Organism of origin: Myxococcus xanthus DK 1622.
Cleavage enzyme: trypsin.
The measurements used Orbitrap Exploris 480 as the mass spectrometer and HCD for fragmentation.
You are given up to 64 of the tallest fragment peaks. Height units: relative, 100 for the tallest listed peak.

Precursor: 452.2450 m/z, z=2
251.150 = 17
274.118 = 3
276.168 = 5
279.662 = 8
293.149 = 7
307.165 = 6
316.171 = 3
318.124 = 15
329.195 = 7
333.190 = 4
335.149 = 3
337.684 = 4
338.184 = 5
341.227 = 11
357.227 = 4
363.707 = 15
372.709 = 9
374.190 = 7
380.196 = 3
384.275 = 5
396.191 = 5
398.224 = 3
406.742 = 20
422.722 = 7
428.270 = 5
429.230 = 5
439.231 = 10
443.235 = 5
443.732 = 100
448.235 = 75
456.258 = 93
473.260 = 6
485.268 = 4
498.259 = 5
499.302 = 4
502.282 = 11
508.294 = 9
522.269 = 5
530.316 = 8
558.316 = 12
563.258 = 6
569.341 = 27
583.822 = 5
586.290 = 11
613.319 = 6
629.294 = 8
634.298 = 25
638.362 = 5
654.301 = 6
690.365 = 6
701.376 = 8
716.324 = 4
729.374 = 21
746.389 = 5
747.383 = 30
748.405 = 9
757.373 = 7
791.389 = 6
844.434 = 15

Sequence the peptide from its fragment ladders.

Charge 2+ and m/z 452.2450 put the neutral mass of the precursor at 902.475 Da.

Start at 19.018 (water plus a proton) and follow the y series from the C-terminus:
y2 335.149: +316.131 = maybe C(+57.02) + R; order not shown
y3 448.235: +113.086 = L/I
y4 563.258: +115.023 = D
y5 634.298: +71.040 = A
y6 747.383: +113.085 = L/I
Final y -> MH+: 156.10 = R

b ladder, read from the N-terminal end, beginning with a proton (1.007):
b? 341.227: +340.220 = a stretch of undetermined residues
b? 456.258: +115.031 = D
b? 569.341: +113.083 = L/I
b? 729.374: +160.033 = C(+57.02)
Step from the last b ion to MH+ less water: 156.10 = R

Calculated mass 902.476 Da; matched peptide RIADIC[Carbamidomethyl]R. Note that the steps do not separate L from I.

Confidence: firm, 99%
Ions assigned: 276.168 -> b5-H2O++; 318.124 -> y2-NH3; 335.149 -> y2; 341.227 -> b3; 374.190 -> y6++; 439.231 -> b4-NH3; 443.235 -> prec-H2O++; 443.732 -> prec-NH3++; 448.235 -> y3; 456.258 -> b4; 563.258 -> y4; 569.341 -> b5; 634.298 -> y5; 701.376 -> a6; 729.374 -> b6; 747.383 -> y6